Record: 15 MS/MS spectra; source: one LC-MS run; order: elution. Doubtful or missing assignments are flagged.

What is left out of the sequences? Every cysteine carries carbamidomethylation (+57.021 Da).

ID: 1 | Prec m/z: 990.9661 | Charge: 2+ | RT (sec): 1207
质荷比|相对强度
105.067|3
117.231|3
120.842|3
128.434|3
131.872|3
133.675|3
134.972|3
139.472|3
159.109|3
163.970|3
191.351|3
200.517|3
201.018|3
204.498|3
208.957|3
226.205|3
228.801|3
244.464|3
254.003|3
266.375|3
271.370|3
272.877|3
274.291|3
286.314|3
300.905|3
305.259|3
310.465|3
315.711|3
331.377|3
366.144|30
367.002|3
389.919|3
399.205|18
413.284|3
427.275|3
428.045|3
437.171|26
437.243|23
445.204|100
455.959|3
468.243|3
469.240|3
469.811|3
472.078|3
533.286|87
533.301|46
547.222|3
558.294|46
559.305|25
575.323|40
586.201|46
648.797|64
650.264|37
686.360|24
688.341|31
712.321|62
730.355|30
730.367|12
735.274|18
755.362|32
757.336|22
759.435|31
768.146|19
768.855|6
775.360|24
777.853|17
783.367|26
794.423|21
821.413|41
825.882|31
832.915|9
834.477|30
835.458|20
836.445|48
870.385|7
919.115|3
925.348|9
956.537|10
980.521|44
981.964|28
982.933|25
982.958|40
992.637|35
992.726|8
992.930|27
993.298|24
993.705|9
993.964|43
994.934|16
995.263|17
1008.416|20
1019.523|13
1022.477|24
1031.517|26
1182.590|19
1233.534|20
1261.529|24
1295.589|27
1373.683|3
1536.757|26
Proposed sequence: LEAMIQNCADSSKPTSTK
Chance of being right: 0.90
Modified residues: only the fixed ones | Calculated monoisotopic mass: 1979.9292 Da | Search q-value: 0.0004 | Taxon: Homo sapiens | Stretches of unproven order: L1-M4, N7-D10, S12-K13, P14-K18
Peaks accounted for:
445.204 → b4
533.286 → y5
558.294 → b5
686.360 → b6
712.321 → y13(2+)
768.855 → y14(2+)
783.367 → b7-NH3
825.882 → y15-NH3(2+)
835.458 → y8
981.964 → prec-H2O(2+)
1233.534 → b11
1295.589 → y12
1536.757 → y14

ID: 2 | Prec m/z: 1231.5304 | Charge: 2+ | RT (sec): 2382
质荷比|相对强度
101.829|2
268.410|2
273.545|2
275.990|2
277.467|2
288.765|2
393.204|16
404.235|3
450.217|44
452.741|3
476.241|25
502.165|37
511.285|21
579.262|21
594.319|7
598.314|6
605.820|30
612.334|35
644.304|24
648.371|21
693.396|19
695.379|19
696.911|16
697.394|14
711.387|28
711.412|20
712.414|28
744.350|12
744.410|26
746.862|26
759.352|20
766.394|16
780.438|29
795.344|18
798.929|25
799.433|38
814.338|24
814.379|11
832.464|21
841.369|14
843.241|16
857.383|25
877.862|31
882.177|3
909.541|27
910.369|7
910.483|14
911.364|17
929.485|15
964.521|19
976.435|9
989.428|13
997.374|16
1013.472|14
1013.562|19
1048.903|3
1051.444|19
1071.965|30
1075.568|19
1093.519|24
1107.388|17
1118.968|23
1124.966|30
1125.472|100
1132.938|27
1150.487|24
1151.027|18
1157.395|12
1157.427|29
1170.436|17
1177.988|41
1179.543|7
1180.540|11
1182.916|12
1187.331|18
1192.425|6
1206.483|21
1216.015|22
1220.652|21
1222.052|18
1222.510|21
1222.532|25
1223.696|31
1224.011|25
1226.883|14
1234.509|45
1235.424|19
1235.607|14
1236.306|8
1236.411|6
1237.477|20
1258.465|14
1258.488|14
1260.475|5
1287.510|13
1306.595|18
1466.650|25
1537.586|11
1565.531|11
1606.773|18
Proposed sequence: VNPVTSLSENYTCSDSEESSEK
Chance of being right: 0.90
Modified residues: only the fixed ones | Calculated monoisotopic mass: 2461.0439 Da | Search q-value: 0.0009 | Taxon: Homo sapiens | Stretches of unproven order: V1-N2, P3-T5, S8-Y11, C13-S14, S16-E17, S19-K22
Peaks accounted for:
450.217 → y4
511.285 → b5
579.262 → y5
598.314 → b6
693.396 → b7-H2O
711.412 → b7
780.438 → b8-H2O
795.344 → y7
910.369 → y8
1124.966 → y20(2+)
1157.427 → y10
1222.532 → prec-H2O(2+)
1258.465 → y11

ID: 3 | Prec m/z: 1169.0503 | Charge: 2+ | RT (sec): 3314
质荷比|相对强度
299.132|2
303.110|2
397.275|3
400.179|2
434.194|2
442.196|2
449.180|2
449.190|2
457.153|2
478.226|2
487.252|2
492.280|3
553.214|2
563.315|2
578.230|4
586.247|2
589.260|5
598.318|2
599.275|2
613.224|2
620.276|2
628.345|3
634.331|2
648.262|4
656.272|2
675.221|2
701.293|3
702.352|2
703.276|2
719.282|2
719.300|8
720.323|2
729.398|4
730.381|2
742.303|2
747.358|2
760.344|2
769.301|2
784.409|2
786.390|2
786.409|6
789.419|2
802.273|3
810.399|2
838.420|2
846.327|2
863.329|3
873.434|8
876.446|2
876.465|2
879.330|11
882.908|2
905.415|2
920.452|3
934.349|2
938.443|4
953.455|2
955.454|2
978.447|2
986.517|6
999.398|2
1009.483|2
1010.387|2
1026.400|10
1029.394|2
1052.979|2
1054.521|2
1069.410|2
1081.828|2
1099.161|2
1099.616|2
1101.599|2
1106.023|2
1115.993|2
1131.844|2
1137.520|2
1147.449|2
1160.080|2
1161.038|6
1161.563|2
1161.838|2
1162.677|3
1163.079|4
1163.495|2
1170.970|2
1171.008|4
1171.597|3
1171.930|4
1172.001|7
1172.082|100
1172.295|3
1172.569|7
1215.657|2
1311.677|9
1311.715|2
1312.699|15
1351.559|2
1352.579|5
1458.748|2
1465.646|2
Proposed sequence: MTSQEAACFPDIISGPQQTQK
Chance of being right: 0.99
Modified residues: only the fixed ones | Calculated monoisotopic mass: 2336.0777 Da | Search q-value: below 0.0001 | Taxon: Homo sapiens | Stretches of unproven order: M1-S3, Q4-A6, P10-D11, G15-K21
Peaks accounted for:
487.252 → y4-NH3
648.262 → b6
701.293 → b7-H2O
719.300 → b7
786.409 → y7
873.434 → y8
879.330 → b8
986.517 → y9
1009.483 → y18(2+)
1026.400 → b9
1099.616 → y10
1311.677 → y12
1351.559 → b12
1458.748 → y13

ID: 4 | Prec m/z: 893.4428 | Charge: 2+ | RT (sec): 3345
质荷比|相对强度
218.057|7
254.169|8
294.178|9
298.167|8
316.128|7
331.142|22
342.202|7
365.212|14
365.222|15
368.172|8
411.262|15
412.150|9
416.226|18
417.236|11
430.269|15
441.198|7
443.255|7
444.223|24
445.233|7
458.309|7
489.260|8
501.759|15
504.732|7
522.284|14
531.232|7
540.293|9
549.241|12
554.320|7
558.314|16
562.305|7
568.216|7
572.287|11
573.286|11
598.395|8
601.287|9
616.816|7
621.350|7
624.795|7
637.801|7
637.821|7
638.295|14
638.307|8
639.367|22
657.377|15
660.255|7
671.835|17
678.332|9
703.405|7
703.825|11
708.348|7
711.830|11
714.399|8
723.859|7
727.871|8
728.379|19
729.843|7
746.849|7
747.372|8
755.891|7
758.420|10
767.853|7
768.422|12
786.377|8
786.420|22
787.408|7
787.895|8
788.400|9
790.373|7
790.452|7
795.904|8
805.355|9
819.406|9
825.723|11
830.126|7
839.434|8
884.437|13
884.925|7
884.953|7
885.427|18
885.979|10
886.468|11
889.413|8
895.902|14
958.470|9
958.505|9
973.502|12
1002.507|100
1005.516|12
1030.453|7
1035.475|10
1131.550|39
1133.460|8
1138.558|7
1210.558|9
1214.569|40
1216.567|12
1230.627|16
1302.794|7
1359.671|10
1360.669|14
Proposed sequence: CGLIKPCPANYFAFK
Chance of being right: 0.99
Modified residues: only the fixed ones | Calculated monoisotopic mass: 1784.8742 Da | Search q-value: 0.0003 | Taxon: Homo sapiens | Stretches of unproven order: C1-G2, P6-Y11, F14-K15
Peaks accounted for:
218.057 → b2
294.178 → y2
331.142 → b3
365.222 → y3
444.223 → b4
554.320 → b5-H2O
637.801 → b11(2+)
638.307 → b11(2+) 13C
671.835 → y11(2+)
728.379 → y12(2+)
746.849 → b13(2+)
884.437 → prec-H2O(2+)
884.925 → prec-NH3(2+)
1214.569 → y10

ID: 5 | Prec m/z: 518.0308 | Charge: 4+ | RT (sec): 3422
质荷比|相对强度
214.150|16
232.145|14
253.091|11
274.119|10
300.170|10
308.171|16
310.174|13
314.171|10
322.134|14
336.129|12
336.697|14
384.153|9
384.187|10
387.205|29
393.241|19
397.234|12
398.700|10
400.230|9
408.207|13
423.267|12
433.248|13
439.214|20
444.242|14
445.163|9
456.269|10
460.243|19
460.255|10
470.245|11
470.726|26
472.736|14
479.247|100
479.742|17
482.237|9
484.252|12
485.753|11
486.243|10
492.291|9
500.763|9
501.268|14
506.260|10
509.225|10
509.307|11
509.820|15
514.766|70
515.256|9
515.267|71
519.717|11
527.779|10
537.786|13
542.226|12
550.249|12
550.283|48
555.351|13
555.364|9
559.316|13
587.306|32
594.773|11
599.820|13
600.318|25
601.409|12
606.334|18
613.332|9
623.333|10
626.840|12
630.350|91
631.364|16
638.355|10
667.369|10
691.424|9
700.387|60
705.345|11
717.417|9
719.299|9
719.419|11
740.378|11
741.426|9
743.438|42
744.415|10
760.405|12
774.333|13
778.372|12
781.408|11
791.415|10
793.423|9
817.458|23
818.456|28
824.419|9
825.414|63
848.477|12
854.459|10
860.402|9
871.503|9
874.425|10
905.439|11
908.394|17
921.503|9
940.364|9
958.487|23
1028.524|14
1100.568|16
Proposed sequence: HIHQALQEAAVQLLGVEGR
Chance of being right: 0.99
Modified residues: none | Calculated monoisotopic mass: 2068.1178 Da | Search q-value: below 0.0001 | Taxon: Homo sapiens | Stretches of unproven order: H1-A5, Q7-E8, L14-G15, V16-E17, G18-R19
Peaks accounted for:
232.145 → y2
460.255 → y4
470.245 → b8-H2O(2+)
470.726 → b8-NH3(2+)
479.247 → b8(2+)
506.260 → b9-NH3(2+)
514.766 → b9(2+)
515.267 → b9(2+) 13C
550.283 → b10(2+)
587.306 → b5
599.820 → b11(2+)
613.332 → b17(3+)
630.350 → y6
700.387 → b6
743.438 → y7
854.459 → y8-NH3
871.503 → y8
1028.524 → b9

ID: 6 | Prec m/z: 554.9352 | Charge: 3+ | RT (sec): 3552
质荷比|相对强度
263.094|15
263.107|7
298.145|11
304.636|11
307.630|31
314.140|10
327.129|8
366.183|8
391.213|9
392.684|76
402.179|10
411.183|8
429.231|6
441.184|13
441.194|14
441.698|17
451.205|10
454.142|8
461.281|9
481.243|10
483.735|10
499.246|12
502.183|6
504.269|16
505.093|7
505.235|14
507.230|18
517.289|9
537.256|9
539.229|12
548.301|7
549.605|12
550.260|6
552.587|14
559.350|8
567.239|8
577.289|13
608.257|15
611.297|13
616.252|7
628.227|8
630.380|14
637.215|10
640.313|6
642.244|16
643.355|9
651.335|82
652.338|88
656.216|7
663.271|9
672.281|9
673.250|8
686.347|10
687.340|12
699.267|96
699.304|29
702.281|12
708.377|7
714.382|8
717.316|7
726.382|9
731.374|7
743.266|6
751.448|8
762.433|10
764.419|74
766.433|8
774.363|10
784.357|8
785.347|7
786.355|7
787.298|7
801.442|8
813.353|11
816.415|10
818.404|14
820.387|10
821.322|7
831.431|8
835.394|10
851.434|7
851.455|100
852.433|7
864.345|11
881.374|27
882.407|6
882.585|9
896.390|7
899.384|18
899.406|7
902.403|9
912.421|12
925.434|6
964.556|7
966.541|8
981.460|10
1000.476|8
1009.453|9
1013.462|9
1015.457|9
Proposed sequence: CLHACGISLFDLEK
Chance of being right: 0.99
Modified residues: only the fixed ones | Calculated monoisotopic mass: 1661.7905 Da | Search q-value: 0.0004 | Taxon: Homo sapiens | Stretches of unproven order: C1-H3, A4-C5, D11-K14
Peaks accounted for:
402.179 → ACGI internal
411.183 → b3
441.194 → b8-H2O(2+)
504.269 → y4
642.244 → b5
651.335 → y5
686.347 → y12-H2O(2+)
699.267 → b6
764.419 → y6
851.455 → y7
881.374 → b8-H2O
899.384 → b8

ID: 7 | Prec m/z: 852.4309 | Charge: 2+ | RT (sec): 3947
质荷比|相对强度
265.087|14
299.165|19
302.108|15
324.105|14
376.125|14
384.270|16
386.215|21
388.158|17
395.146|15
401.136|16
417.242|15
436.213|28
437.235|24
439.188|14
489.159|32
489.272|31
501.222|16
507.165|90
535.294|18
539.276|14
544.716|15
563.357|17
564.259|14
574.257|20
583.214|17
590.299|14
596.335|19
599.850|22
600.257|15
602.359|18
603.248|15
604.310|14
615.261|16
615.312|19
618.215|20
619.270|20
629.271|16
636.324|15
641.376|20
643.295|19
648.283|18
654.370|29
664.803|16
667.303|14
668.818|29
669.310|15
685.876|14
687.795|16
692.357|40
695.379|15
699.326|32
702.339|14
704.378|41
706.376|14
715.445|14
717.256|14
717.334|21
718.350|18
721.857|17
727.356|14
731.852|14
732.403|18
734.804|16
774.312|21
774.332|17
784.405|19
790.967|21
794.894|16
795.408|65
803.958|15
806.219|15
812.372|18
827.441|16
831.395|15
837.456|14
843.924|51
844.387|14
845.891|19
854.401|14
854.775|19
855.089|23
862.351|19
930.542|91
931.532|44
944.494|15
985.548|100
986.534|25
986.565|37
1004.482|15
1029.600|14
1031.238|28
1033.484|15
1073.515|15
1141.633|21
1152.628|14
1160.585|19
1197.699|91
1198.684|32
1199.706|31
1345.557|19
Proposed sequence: MCSQPAVSQLLSNIR
Chance of being right: 0.90
Modified residues: only the fixed ones | Calculated monoisotopic mass: 1702.8495 Da | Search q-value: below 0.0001 | Taxon: Homo sapiens | Stretches of unproven order: M1-Q4, P5-A6, S8-Q9, S12-R15
Peaks accounted for:
376.125 → CSQ internal
489.159 → b4-H2O
489.272 → y4
507.165 → b4
596.335 → PAVSQL internal
602.359 → y5
654.370 → y12-H2O(2+)
715.445 → y6
774.332 → b7
843.924 → prec-NH3(2+)
930.542 → y8
1029.600 → y9
1197.699 → y11

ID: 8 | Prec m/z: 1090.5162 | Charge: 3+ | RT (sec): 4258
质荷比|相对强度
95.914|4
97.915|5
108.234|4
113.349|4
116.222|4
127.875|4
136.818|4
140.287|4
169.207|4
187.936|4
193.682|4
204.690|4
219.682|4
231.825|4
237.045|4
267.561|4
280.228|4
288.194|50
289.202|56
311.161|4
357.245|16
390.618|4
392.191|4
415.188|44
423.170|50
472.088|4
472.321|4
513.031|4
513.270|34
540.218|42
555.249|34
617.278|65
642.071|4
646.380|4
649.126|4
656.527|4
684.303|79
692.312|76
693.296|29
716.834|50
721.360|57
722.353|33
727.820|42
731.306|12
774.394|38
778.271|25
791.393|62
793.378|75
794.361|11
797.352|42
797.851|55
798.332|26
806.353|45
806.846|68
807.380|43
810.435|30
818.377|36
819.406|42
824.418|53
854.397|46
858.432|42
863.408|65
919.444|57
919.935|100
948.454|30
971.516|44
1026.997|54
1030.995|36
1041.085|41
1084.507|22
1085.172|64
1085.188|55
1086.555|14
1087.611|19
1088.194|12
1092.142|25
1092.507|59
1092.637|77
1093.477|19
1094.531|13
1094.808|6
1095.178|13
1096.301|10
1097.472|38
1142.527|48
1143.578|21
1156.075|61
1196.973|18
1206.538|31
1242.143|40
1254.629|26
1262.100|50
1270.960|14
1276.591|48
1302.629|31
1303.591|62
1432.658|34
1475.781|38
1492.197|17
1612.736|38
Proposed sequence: GRPGWHIECSAMAGTLLGASMDIHGGGFDLR
Chance of being right: 0.90
Modified residues: only the fixed ones | Calculated monoisotopic mass: 3268.5328 Da | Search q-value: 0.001 | Taxon: Homo sapiens | Stretches of unproven order: G1-T15, G18-S20, G26-R31
Peaks accounted for:
540.218 → HIEC internal
617.278 → b11-H2O(2+)
716.834 → y14(2+)
721.360 → y7
797.352 → b15-H2O(2+)
797.851 → b15-NH3(2+)
806.353 → b15(2+)
854.397 → b16-NH3(2+)
858.432 → y8
919.444 → b17(2+)
971.516 → y9
1026.997 → b20(2+)
1084.507 → prec-H2O(3+)
1092.507 → b21(2+)
1303.591 → b25(2+)
1432.658 → y14

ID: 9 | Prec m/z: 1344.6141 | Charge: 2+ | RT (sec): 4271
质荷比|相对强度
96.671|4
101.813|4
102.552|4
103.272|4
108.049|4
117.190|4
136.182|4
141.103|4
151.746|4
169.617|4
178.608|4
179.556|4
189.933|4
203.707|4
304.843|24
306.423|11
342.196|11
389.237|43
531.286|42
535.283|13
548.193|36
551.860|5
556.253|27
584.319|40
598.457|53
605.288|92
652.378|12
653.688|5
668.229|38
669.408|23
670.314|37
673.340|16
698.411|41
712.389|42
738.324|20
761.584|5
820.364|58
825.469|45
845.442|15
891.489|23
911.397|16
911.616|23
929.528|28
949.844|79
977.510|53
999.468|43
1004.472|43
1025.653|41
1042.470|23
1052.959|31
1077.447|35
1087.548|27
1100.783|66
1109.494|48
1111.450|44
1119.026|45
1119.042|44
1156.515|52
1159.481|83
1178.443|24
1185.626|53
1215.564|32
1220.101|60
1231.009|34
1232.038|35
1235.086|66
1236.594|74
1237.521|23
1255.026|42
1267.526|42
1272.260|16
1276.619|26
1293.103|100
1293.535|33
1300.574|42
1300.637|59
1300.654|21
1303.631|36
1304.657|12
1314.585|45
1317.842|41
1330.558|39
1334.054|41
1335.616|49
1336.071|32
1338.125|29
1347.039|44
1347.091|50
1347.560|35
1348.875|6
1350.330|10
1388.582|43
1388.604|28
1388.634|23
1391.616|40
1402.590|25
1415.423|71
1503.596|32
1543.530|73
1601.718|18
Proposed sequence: ILDELLQTCVDPEDCPVCEVAGR
Chance of being right: 0.60
Peaks accounted for:
342.196 → b3
531.286 → y5
584.319 → b5
825.469 → b7
1052.959 → y18(2+)
1109.494 → y19(2+)
1185.626 → b10
1300.637 → b11
1335.616 → prec-H2O(2+)
1336.071 → prec-NH3(2+)
1388.582 → y12
1503.596 → y13

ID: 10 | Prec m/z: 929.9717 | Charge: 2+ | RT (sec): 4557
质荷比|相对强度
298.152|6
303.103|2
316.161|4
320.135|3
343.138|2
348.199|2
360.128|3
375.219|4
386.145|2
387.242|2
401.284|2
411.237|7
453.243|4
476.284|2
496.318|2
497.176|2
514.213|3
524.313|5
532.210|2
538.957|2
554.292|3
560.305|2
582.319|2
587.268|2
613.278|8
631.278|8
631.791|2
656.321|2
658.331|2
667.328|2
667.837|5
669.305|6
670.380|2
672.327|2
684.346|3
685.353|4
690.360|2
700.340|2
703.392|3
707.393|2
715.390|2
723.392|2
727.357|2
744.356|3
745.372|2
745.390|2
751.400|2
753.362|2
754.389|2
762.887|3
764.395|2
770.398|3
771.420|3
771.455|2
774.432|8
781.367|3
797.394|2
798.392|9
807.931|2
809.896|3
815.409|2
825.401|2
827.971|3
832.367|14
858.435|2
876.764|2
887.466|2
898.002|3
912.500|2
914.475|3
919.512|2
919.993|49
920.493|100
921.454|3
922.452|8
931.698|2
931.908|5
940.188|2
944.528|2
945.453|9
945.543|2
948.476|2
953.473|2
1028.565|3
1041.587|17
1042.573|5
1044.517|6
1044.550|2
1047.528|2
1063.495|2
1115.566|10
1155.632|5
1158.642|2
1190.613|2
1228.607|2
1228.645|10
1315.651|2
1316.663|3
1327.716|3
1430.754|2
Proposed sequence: ACAQTVLAVLYYEETK
Chance of being right: 0.90
Modified residues: only the fixed ones | Calculated monoisotopic mass: 1857.9183 Da | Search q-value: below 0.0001 | Taxon: Homo sapiens | Stretches of unproven order: A1-T5, Y12-K16
Peaks accounted for:
514.213 → b5-H2O
532.210 → b5
613.278 → b6-H2O
631.278 → b6
669.305 → y5
727.357 → b7-NH3
744.356 → b7
770.398 → y13-NH3(2+)
797.394 → b8-H2O
798.392 → b8-NH3
815.409 → b8
832.367 → y6
914.475 → b9
921.454 → prec-NH3(2+)
945.453 → y7
1044.517 → y8
1115.566 → y9
1190.613 → b11
1228.645 → y10
1327.716 → y11

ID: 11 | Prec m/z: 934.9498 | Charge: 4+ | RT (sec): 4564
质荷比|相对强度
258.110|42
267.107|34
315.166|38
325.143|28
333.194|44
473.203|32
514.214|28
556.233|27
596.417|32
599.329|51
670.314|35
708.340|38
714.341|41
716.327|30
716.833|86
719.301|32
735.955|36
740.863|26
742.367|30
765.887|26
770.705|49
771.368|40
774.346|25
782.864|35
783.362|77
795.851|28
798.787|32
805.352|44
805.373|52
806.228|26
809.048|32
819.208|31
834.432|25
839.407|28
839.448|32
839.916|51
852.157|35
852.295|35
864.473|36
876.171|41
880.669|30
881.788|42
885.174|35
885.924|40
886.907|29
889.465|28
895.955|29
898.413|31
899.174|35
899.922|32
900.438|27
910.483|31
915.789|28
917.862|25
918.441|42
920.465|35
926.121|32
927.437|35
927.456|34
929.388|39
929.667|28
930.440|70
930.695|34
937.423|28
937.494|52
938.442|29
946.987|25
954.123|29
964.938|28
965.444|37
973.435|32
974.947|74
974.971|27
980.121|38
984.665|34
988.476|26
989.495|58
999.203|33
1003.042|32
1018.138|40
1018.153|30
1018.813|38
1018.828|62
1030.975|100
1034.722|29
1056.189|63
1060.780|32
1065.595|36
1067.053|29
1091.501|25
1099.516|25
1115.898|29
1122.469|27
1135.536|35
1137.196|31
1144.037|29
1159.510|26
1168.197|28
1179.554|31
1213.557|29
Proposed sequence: SINEEIHTQFLDHLLTGIEDICGHYGHHHWK
Chance of being right: 0.90
Modified residues: only the fixed ones | Calculated monoisotopic mass: 3735.7641 Da | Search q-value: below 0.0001 | Taxon: Homo sapiens | Stretches of unproven order: S1-I2, E4-T8, Q9-L11, T16-D20, I21-H29, W30-K31
Peaks accounted for:
315.166 → b3
333.194 → y2
556.233 → b5-NH3
714.341 → b12(2+)
716.327 → y11(2+)
770.705 → y19(3+)
774.346 → b13-NH3(2+)
782.864 → b13(2+)
805.373 → b7-H2O
809.048 → y20(3+)
839.407 → b14(2+)
895.955 → b15(2+)
930.440 → prec-H2O(4+)
930.695 → prec-NH3(4+)
937.494 → b16-H2O(2+)
938.442 → y23(3+)
964.938 → y16-H2O(2+)
965.444 → y16-NH3(2+)
1135.536 → b29(3+)
1179.554 → y29(3+)

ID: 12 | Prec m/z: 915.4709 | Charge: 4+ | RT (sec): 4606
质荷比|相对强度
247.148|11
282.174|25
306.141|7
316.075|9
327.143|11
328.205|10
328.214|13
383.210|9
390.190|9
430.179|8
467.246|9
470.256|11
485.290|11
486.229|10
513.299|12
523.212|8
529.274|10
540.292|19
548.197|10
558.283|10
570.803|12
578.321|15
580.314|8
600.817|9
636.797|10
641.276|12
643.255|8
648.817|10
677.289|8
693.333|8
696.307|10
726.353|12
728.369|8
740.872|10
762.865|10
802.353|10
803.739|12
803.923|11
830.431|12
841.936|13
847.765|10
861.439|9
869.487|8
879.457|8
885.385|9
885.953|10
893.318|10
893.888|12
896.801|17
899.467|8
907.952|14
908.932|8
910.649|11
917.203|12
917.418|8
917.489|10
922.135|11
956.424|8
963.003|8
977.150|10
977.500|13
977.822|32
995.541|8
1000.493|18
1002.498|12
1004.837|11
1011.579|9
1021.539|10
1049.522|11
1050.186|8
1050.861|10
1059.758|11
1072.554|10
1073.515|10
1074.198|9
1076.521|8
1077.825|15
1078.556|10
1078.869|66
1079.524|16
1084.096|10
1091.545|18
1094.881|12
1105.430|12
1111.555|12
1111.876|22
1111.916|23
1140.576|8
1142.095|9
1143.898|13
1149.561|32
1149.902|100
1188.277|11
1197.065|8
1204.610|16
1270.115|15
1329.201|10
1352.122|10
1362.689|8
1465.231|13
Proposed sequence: VLNVSFAFELMQDGGLEKPKPRPEDIVNCDLK
Chance of being right: 0.90
Modified residues: only the fixed ones | Calculated monoisotopic mass: 3657.8535 Da | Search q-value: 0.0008 | Taxon: Homo sapiens | Stretches of unproven order: V1-L2, V4-S5, A7-L10, D13-K20, P21-D25, I26-K32
Peaks accounted for:
513.299 → b5
728.369 → y12(2+)
861.439 → y7
1000.493 → y26(3+)
1049.522 → y27(3+)
1111.555 → y29(3+)
1140.576 → y20(2+)
1142.095 → b21-H2O(2+)
1149.561 → y30(3+)
1149.902 → y30(3+) 13C
1204.610 → y21(2+)
1270.115 → y22(2+)
1362.689 → b12-NH3

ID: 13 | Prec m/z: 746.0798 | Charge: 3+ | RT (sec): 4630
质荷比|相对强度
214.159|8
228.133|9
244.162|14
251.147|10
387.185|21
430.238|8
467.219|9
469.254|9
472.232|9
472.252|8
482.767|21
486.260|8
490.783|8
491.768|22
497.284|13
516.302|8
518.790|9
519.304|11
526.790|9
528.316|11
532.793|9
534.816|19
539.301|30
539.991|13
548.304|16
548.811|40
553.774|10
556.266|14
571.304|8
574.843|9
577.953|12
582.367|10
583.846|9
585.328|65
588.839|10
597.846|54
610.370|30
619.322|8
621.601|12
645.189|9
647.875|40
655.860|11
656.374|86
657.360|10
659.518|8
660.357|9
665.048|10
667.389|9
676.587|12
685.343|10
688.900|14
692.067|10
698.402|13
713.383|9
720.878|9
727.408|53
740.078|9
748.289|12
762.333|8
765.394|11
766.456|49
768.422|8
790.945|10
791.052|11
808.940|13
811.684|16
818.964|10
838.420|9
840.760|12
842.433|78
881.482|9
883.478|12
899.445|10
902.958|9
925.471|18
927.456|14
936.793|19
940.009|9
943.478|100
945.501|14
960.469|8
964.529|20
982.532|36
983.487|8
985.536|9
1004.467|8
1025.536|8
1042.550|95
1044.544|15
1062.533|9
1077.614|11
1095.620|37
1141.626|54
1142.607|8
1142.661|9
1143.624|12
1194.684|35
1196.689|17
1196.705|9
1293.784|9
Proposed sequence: VFHLLGVDTLVVTNAAGGLNPK at M+1
Chance of being right: 0.90
Modified residues: none | Calculated monoisotopic mass: 2234.2423 Da | Stretches of unproven order: V1-L4, V12-N14, G18-N20, P21-K22
Peaks accounted for:
228.133 → GGL internal
244.162 → y2
482.767 → b9-H2O(2+)
491.768 → b9(2+)
497.284 → b4
528.316 → y5
539.301 → b10-H2O(2+)
548.304 → b10(2+)
548.811 → b10(2+) 13C
585.328 → y6
588.839 → b11-H2O(2+)
597.846 → b11(2+)
610.370 → b5
656.374 → y7
667.389 → b6
688.900 → b13-H2O(2+)
727.408 → y8
740.078 → prec-NH3(3+)
766.456 → b7
881.482 → b8
925.471 → y10-NH3
964.529 → b9-H2O
982.532 → b9
1077.614 → b10-H2O
1095.620 → b10
1194.684 → b11

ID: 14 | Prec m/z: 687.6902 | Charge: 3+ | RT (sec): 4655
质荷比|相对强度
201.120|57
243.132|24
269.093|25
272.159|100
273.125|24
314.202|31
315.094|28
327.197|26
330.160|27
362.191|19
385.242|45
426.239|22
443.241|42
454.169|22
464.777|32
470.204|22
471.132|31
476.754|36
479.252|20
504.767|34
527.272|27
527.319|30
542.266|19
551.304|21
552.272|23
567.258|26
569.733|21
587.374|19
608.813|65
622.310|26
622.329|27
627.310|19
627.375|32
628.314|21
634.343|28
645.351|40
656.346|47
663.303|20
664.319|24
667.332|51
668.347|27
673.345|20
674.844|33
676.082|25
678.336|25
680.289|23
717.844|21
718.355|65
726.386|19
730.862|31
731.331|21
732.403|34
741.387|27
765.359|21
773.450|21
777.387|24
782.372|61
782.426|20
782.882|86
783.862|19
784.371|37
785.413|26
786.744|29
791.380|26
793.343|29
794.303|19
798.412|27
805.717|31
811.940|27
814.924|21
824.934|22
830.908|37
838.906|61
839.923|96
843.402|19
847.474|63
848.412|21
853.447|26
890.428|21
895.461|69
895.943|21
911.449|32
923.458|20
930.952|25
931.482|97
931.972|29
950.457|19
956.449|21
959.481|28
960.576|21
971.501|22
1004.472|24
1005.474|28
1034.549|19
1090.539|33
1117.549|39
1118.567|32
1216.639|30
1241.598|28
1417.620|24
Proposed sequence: SLAILESMVLNSHDLYQK
Chance of being right: 0.99
Modified residues: none | Calculated monoisotopic mass: 2060.0612 Da | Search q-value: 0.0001 | Taxon: Homo sapiens | Stretches of unproven order: S1-L2, S7-M8, S12-D14, L15-K18
Peaks accounted for:
201.120 → b2
272.159 → b3
385.242 → b4
551.304 → y4
608.813 → y10(2+)
627.375 → b6
717.844 → y12(2+)
782.372 → y13(2+)
838.906 → y14(2+)
890.428 → y7
895.461 → y15(2+)
1004.472 → y8
1005.474 → y8 13C
1117.549 → y9
1216.639 → y10

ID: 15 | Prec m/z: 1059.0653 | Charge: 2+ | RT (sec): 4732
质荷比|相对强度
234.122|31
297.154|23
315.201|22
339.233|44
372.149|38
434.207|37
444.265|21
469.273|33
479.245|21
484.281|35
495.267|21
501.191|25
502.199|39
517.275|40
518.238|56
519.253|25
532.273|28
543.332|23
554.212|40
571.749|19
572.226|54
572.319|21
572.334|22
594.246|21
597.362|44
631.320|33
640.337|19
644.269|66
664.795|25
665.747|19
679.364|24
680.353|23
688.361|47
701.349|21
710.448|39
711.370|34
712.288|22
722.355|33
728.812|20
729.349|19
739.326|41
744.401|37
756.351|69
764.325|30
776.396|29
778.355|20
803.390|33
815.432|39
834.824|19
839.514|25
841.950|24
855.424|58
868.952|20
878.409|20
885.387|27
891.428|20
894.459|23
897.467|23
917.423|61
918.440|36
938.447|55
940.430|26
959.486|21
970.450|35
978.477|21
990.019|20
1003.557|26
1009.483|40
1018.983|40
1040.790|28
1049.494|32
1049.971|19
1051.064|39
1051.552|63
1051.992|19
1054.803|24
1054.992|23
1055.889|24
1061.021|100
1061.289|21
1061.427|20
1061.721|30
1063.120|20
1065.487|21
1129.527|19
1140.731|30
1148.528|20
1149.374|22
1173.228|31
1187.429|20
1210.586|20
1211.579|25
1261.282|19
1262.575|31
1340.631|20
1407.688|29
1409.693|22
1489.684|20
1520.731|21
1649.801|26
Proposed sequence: KNQLLLEFSFWNEPVPR
Chance of being right: 0.90
Modified residues: none | Calculated monoisotopic mass: 2116.1106 Da | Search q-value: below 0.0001 | Taxon: Homo sapiens | Stretches of unproven order: K1-L4, E7-F10, N12-E13, P14-R17
Peaks accounted for:
484.281 → b4
597.362 → b5
710.448 → b6
711.370 → y6
897.467 → y7
1407.688 → y11
1520.731 → y12
1649.801 → b13
Likely also present: DQQEAALVDMVNDGVEDLR [z=2] - b3 372.149, b4 501.191, b5 572.226, y8 917.423

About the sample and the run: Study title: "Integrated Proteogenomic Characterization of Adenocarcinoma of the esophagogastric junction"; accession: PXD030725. Sample origin: Homo sapiens. Experimental condition: material: esophagogastric junction tissue. enzyme=trypsin. The instrument used was autoflex.